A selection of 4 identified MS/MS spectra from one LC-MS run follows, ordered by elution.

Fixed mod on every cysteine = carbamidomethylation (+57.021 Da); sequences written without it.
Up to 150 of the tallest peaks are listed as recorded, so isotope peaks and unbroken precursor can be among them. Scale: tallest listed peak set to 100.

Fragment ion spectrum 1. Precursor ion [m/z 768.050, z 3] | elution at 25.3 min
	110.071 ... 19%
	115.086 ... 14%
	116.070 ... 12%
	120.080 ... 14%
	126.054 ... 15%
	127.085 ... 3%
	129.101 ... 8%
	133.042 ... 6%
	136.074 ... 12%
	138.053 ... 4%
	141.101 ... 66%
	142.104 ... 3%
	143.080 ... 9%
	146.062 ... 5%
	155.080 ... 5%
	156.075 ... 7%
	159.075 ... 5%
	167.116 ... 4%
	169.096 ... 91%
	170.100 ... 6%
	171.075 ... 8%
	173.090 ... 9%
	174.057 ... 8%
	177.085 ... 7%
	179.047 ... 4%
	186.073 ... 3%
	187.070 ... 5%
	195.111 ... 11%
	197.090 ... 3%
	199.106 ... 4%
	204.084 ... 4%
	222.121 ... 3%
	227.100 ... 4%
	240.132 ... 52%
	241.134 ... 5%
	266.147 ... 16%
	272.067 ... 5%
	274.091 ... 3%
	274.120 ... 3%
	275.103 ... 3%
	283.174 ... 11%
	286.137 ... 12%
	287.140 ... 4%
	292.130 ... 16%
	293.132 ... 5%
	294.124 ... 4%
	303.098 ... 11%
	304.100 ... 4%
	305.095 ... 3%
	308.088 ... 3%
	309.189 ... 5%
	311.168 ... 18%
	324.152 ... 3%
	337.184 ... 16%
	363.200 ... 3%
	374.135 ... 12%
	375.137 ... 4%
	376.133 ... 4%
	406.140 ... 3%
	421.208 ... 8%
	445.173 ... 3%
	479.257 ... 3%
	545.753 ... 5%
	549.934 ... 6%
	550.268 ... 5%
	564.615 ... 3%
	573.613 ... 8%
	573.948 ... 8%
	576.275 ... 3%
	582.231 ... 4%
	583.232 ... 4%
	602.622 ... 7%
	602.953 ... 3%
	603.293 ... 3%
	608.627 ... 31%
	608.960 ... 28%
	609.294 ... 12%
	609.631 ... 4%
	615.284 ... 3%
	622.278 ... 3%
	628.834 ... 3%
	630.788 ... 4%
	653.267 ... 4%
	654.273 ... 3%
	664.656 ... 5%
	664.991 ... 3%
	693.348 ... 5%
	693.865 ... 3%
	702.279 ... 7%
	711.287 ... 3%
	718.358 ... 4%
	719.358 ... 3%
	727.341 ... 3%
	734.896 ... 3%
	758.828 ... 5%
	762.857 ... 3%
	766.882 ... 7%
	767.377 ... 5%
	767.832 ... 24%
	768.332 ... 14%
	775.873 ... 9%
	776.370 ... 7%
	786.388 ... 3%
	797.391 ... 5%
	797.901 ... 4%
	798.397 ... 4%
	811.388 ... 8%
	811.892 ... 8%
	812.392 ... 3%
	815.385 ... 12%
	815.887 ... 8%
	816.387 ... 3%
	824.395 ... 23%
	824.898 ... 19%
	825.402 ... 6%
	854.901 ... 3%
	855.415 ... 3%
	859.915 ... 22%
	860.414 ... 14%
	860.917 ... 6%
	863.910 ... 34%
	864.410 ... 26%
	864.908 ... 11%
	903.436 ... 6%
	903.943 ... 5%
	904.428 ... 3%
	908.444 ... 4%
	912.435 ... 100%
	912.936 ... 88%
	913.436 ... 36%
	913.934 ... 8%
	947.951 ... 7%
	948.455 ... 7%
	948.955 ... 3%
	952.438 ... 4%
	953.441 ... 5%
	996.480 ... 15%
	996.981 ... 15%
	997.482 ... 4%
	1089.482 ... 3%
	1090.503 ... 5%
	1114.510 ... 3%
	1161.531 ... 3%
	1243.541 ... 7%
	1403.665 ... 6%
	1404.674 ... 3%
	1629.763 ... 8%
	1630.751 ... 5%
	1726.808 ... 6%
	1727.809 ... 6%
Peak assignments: 177.085 y2 | 1403.665 y12 | 1629.763 y14 | 815.385 y14^2 | 1726.808 y15 | 863.910 y15^2 | 912.435 y16^2 | 947.951 y17^2 | 996.480 y18^2 | 143.080 b2 | 240.132 b3 | 311.168 b4 | 479.257 b6 | 159.075 y2-18 | 854.901 y15-18^2 | 903.436 y16-18^2 | 222.121 b3-18 | 115.086 a2 | 283.174 a4 | 266.147 int PAP | 324.152 int PPE | 337.184 int APAP | 363.200 int PAPP | 609.294 int PEPER | 120.080 imm. F | 241.134 b3 13C | 815.887 y14^2 13C | 816.387 y14^2 13C2 | 864.410 y15^2 13C | 864.908 y15^2 13C2 | 903.943 y16-18^2 13C | 912.936 y16^2 13C | 913.436 y16^2 13C2 | 913.934 y16^2 13C3 | 948.455 y17^2 13C | 948.955 y17^2 13C2 | 996.981 y18^2 13C | 997.482 y18^2 13C2 | 1404.674 y12 13C | 1727.809 y15 13C
Match: AAPAPAPPPEPERPKEVEFDAS, probability 0.90
Molecular formula: C103H156N26O34 | Taxon: Homo sapiens | Observed mass: 2301.128 Da | Order not fixed by the main ion series: P9-E10, P11-D20, A21-S22

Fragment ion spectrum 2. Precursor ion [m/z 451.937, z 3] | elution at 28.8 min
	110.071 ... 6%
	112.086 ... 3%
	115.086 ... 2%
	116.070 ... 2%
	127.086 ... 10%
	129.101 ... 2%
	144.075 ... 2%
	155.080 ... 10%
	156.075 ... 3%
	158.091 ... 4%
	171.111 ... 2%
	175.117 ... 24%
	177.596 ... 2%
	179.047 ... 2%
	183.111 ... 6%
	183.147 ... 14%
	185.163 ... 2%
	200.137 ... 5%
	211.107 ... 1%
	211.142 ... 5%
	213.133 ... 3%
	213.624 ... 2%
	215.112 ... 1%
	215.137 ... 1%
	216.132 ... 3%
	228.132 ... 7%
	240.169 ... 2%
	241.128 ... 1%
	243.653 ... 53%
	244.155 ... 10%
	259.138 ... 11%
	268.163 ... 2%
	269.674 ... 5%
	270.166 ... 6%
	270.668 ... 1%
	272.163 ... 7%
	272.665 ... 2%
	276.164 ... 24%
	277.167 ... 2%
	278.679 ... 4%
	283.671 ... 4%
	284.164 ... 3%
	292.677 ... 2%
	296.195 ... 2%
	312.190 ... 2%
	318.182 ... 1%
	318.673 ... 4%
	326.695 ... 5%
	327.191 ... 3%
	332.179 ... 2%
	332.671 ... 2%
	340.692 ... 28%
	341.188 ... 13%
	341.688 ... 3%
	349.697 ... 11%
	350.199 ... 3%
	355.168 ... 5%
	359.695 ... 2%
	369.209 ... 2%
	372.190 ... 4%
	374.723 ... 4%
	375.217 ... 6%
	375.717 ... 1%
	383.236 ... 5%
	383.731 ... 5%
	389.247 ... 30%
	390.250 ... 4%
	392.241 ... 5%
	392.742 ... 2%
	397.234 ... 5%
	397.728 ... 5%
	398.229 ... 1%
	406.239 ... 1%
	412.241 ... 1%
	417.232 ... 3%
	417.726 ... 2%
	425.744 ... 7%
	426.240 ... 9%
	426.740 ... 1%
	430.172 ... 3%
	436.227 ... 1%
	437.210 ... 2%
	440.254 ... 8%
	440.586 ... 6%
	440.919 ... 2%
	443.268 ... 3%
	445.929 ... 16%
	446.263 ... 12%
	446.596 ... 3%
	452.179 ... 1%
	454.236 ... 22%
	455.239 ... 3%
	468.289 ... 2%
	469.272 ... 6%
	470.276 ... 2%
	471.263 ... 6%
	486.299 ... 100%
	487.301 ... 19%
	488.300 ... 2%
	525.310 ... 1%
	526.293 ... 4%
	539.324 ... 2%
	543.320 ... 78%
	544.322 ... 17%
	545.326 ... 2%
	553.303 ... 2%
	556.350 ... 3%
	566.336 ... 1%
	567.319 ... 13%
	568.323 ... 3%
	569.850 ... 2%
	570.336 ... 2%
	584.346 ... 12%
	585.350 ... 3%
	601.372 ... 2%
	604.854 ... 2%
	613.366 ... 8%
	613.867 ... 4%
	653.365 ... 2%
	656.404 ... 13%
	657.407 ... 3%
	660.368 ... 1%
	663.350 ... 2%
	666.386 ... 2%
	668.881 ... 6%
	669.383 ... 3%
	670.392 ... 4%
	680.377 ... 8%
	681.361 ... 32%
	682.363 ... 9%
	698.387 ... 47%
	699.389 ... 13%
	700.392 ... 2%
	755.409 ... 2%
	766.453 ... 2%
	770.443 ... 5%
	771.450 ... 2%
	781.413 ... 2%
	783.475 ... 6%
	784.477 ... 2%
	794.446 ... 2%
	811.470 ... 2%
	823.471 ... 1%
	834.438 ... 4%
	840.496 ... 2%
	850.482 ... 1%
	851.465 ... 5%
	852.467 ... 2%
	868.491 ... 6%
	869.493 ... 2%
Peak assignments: 175.117 y1 | 276.164 y2 | 389.247 y3 | 486.299 y4 | 243.653 y4^2 | 543.320 y5 | 272.163 y5^2 | 656.404 y6 | 770.443 y7 | 569.850 y10^2 | 613.366 y11^2 | 471.263 b4 | 584.346 b5 | 292.677 b5^2 | 698.387 b6 | 349.697 b6^2 | 811.470 b7 | 406.239 b7^2 | 868.491 b8 | 158.091 y1-17 | 259.138 y2-17 | 468.289 y4-18 | 469.272 y4-17 | 525.310 y5-18 | 526.293 y5-17 | 604.854 y11-17^2 | 355.168 b3-17 | 177.596 b3-18^2 | 454.236 b4-17 | 566.336 b5-18 | 567.319 b5-17 | 283.671 b5-18^2 | 284.164 b5-17^2 | 680.377 b6-18 | 681.361 b6-17 | 340.692 b6-18^2 | 341.188 b6-17^2 | 794.446 b7-17 | 397.234 b7-18^2 | 397.728 b7-17^2 | 850.482 b8-18 | 851.465 b8-17 | 425.744 b8-18^2 | 426.240 b8-17^2 | 443.268 a4 | 556.350 a5 | 670.392 a6 | 783.475 a7 | 840.496 a8 | 445.929 precursor-18^3 | 127.086 int GP-28 | 155.080 int GP | 171.111 int LG | 183.147 int PI-28 | 200.137 int LN-28 | 211.142 int PI | 215.137 int IT | 228.132 int LN | 268.163 int LGP | 312.190 int PIT | 369.209 int GPIT | 112.086 imm. R-17 | 244.155 y4^2 13C | 272.665 y5^2 13C | 277.167 y2 13C | 341.688 b6-17^2 13C | 350.199 b6^2 13C | 390.250 y3 13C | 398.229 b7-17^2 13C | 426.740 b8-17^2 13C | 446.263 precursor-18^3 13C | 446.596 precursor-18^3 13C2 | 455.239 b4-17 13C | 470.276 y4-17 13C | 487.301 y4 13C | 488.300 y4 13C2 | 544.322 y5 13C | 545.326 y5 13C2 | 568.323 b5-17 13C | 585.350 b5 13C | 613.867 y11^2 13C | 657.407 y6 13C | 682.363 b6-17 13C | 699.389 b6 13C | 700.392 b6 13C2 | 771.450 y7 13C | 784.477 a7 13C | 852.467 b8-17 13C | 869.493 b8 13C
Match: QSRVLNLGPITR, probability 0.99
Molecular formula: C58H104N20O17 | Taxon: Homo sapiens | Observed mass: 1352.789 Da | Order not fixed by the main ion series: R3-V4

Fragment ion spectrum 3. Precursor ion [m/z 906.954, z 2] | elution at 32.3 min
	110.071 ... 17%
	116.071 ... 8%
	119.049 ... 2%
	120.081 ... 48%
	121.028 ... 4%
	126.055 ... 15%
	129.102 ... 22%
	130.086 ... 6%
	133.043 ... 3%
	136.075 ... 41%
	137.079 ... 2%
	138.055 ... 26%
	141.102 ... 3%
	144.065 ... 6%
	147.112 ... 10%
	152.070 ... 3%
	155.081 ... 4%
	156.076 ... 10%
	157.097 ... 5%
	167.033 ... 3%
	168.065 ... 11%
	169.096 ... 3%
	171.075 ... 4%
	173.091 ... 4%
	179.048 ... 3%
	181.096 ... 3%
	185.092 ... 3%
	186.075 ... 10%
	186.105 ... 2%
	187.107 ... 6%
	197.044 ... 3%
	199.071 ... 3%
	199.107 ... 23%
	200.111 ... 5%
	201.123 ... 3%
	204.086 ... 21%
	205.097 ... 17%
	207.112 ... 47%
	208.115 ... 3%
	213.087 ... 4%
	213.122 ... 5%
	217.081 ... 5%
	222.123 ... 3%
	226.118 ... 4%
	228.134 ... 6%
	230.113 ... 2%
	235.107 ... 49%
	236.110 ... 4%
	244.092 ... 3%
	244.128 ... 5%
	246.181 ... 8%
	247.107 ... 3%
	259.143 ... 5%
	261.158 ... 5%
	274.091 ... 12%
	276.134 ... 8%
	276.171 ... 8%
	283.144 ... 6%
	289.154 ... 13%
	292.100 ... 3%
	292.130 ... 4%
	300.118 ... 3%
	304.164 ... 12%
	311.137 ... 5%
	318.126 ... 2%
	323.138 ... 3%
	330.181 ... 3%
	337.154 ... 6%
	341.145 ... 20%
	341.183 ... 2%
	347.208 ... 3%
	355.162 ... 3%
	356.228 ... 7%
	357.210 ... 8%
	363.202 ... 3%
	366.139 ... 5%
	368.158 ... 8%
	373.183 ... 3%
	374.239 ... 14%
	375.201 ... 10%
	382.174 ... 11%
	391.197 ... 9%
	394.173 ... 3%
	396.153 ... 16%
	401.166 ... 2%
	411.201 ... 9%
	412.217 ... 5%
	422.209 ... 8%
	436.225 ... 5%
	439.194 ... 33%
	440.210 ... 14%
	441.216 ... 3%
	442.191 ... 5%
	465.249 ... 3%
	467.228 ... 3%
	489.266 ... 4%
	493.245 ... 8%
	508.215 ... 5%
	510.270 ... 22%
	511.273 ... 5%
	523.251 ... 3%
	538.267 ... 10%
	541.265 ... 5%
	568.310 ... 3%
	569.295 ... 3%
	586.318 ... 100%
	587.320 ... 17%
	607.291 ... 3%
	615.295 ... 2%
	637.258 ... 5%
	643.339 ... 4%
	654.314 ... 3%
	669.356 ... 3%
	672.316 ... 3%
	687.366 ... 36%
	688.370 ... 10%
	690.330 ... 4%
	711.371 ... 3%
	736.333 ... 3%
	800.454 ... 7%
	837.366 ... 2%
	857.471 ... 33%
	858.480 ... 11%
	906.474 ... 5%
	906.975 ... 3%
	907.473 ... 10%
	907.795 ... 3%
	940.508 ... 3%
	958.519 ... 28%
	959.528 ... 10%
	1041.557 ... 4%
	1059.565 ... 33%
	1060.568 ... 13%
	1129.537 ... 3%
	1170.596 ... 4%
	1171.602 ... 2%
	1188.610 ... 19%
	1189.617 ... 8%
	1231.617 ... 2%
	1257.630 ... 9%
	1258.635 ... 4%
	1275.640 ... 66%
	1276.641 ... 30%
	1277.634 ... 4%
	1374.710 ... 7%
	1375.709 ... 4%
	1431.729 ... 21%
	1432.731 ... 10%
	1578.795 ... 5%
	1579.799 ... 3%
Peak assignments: 147.112 y1 | 246.181 y2 | 374.239 y3 | 489.266 y4 | 586.318 y5 | 687.366 y6 | 800.454 y7 | 857.471 y8 | 958.519 y9 | 1059.565 y10 | 1188.610 y11 | 1275.640 y12 | 1374.710 y13 | 1431.729 y14 | 1578.795 y15 | 235.107 b2 | 382.174 b3 | 439.194 b4 | 538.267 b5 | 129.102 y1-18 | 130.086 y1-17 | 356.228 y3-18 | 357.210 y3-17 | 568.310 y5-18 | 569.295 y5-17 | 669.356 y6-18 | 940.508 y9-18 | 1041.557 y10-18 | 1170.596 y11-18 | 1257.630 y12-18 | 607.291 b6-18 | 736.333 b7-18 | 207.112 a2 | 411.201 a4 | 510.270 a5 | 157.097 int GV | 169.096 int VS-18 | 181.096 int TP-18 | 185.092 int PD-28 | 187.107 int VS | 199.071 int SE-18 | 199.107 int TP | 205.097 int FG | 213.087 int PD | 217.081 int SE | 226.118 int GVS-18 | 228.134 int QV | 244.092 int DQ | 244.128 int GVS | 283.144 int YF-28 | 304.164 int FGV | 311.137 int YF | 341.145 int PDQ | 368.158 int YFG | 391.197 int FGVS | 440.210 int PDQV | 442.191 int TPDQ | 467.228 int YFGV | 120.081 imm. F | 136.075 imm. Y | 137.079 imm. Y 13C | 200.111 int TP 13C | 208.115 a2 13C | 236.110 b2 13C | 441.216 int PDQV 13C | 511.273 a5 13C | 587.320 y5 13C | 688.370 y6 13C | 858.480 y8 13C | 959.528 y9 13C | 1060.568 y10 13C | 1171.602 y11-18 13C | 1189.617 y11 13C | 1258.635 y12-18 13C | 1276.641 y12 13C | 1277.634 y12 13C2 | 1375.709 y13 13C | 1432.731 y14 13C | 1579.799 y15 13C
Match: AYFGVSETTGLTPDQVK, probability 0.99
Molecular formula: C81H125N19O28 | Taxon: Homo sapiens | Observed mass: 1811.893 Da | Order not fixed by the main ion series: A1-Y2

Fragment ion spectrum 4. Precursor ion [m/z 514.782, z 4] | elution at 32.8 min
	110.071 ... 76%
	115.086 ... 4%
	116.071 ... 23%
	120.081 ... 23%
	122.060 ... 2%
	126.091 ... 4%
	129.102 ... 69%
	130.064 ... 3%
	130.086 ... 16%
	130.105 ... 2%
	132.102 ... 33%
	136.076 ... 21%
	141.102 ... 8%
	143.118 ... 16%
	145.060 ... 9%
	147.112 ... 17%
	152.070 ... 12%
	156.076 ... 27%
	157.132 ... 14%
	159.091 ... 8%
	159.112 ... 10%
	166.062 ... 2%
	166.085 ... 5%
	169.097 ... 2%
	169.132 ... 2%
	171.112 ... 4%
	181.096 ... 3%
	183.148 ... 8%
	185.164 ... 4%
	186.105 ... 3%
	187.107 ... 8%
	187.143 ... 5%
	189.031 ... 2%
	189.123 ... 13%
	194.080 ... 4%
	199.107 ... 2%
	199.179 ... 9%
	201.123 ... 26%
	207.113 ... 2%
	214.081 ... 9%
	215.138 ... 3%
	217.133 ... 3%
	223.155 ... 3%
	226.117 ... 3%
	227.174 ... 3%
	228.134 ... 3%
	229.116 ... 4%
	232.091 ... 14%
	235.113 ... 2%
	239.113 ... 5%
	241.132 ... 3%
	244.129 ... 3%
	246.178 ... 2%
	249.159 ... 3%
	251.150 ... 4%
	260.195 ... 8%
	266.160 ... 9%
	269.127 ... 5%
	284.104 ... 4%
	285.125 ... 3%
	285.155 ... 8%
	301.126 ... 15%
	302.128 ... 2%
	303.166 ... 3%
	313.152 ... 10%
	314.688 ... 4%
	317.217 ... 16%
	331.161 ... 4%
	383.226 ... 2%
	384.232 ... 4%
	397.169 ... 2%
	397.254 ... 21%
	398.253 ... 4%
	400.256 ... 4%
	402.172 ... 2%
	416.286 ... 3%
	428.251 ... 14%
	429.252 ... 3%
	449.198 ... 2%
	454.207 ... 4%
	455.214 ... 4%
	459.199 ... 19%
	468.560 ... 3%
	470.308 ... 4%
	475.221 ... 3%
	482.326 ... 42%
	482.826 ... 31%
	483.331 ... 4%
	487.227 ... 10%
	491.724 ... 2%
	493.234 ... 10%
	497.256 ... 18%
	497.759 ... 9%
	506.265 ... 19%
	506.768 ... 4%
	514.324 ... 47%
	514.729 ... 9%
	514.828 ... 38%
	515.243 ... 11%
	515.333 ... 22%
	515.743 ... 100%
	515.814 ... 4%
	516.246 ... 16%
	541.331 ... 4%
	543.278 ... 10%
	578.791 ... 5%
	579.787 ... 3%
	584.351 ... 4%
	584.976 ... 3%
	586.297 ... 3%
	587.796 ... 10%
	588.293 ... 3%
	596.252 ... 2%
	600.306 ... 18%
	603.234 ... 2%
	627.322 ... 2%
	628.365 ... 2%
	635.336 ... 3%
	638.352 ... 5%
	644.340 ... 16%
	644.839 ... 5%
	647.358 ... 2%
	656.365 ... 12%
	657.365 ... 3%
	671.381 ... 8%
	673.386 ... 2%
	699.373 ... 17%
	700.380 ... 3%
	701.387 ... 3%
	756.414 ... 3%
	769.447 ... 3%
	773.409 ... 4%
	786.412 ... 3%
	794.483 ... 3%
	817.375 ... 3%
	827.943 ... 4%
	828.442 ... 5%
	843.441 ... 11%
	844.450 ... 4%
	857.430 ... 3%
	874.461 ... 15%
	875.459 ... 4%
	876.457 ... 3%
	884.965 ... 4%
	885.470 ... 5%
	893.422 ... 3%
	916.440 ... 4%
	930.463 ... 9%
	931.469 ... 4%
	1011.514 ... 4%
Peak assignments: 147.112 y1 | 260.195 y2 | 317.217 y3 | 159.112 y3^2 | 416.286 y4 | 773.409 y7 | 874.461 y8 | 1011.514 y9 | 506.265 y9^2 | 587.796 y10^2 | 644.340 y11^2 | 229.116 b2 | 543.278 b5 | 656.365 b6 | 769.447 b7 | 129.102 y1-18 | 130.086 y1-17 | 857.430 y8-17 | 497.256 y9-18^2 | 578.791 y10-18^2 | 635.336 y11-18^2 | 638.352 b6-18 | 201.123 a2 | 628.365 a6 | 428.251 int LKEG | 110.071 imm. H | 136.076 imm. Y | 130.105 y1-18 13C | 429.252 int LKEG 13C | 497.759 y9-18^2 13C | 506.768 y9^2 13C | 588.293 y10^2 13C | 644.839 y11^2 13C | 657.365 b6 13C | 875.459 y8 13C | 876.457 y8 13C2
Match: DLKEGLLLYHTENNVGLK, probability 0.99
Molecular formula: C92H150N24O29 | Taxon: Homo sapiens | Observed mass: 2055.099 Da | Order not fixed by the main ion series: D1-L2, K3-G5, E12-N14

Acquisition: The specimen is from Homo sapiens. Sample details: material: urine; clinical group: healthy; extract: endogenous peptide fraction (ultrafiltrate); fraction: fraction 7-9; method: LC-MS/MS, Q Exactive. Precursors were fragmented using HCD.